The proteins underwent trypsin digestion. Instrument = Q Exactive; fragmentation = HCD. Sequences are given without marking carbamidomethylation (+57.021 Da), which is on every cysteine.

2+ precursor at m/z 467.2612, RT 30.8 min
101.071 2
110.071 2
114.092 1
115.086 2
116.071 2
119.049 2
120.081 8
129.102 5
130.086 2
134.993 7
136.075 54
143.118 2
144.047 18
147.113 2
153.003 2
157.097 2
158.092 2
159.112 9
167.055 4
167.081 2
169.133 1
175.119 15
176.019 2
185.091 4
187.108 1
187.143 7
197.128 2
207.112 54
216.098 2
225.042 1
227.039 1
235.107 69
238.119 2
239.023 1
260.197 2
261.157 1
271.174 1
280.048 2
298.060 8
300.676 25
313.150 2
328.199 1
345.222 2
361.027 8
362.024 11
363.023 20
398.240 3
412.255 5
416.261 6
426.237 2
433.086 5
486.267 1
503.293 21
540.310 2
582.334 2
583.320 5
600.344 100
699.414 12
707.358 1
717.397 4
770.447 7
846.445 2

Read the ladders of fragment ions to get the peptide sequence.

Precursor at m/z 467.2612 and 2+, hence neutral mass 932.508 Da.

Series: y; read from: C-terminus; start: water plus a proton (19.018):
y1 175.119: +156.101 = R
y3 345.222: +170.103 = a gap (could be A + V, or G + L/I, in either order)
y4 416.261: +71.039 = A
y5 503.293: +87.032 = S
y6 600.344: +97.051 = P
y7 699.414: +99.070 = V
y8 770.447: +71.033 = A
Remaining mass between the last y ion and MH+: 163.07 = Y

Result: YAVPSA(170.103 Da)R, incomplete where a mass is shown.

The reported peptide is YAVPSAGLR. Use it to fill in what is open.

Gap 170.103 -> GL (170.106)
The whole peptide comes to 932.508 Da, against 932.508 measured.

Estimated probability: 0.99
Assigned peaks: y6 (600.344), b2 (235.107), a2 (207.112), immonium Y (136.075), y6++ (300.676), y5 (503.293), y1 (175.119), y7 (699.414), y8 (770.447), y4 (416.261), y6-NH3 (583.320), internal-PS (185.091), y6-H2O (582.334), internal-PSAG (313.150), internal-PS-H2O (167.081), internal-PS-CO (157.097), y3 (345.222), internal-SAG (216.098), y1-NH3 (158.092), internal-PSAGL (426.237), internal-VP (197.128), y2-NH3 (271.174), internal-VP-CO (169.133), y3-NH3 (328.199), y5-NH3 (486.267)